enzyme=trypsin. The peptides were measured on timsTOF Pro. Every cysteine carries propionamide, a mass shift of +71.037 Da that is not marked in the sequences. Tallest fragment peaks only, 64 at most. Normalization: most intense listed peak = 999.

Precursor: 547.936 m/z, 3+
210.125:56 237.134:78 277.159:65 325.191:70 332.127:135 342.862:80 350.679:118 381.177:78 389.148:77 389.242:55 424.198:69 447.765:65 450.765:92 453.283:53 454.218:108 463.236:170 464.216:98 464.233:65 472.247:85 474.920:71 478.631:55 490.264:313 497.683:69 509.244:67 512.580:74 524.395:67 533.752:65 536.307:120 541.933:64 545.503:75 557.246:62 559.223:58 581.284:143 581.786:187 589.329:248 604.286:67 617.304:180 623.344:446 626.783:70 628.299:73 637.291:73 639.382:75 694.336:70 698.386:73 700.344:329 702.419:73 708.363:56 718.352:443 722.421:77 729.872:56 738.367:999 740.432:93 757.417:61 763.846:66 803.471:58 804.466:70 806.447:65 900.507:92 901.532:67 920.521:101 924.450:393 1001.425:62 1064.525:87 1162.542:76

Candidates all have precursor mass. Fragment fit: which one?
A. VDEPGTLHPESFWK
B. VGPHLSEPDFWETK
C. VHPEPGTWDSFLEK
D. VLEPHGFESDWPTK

VHPEPGTWDSFLEK, candidate C. For the b and y ions, the match counts are 1 for A, 0 for B, 9 for C and 1 for D.

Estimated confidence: secure, 99%
Interpreted peaks:
- 237.134: b2
- 350.679: b7-H2O^2
- 381.177: internal PEPG
- 389.148: internal WDS
- 389.242: y3
- 454.218: y7-NH3^2
- 463.236: b4
- 536.307: y4
- 541.933: prec-H2O^3
- 581.284: y10-H2O^2
- 581.786: y10-H2O^2 iso1
- 617.304: b6
- 623.344: y5
- 694.336: y12-H2O^2
- 700.344: b7-H2O
- 718.352: b7
- 738.367: y6
- 924.450: y7
- 1064.525: y9-H2O
- 1162.542: y10-NH3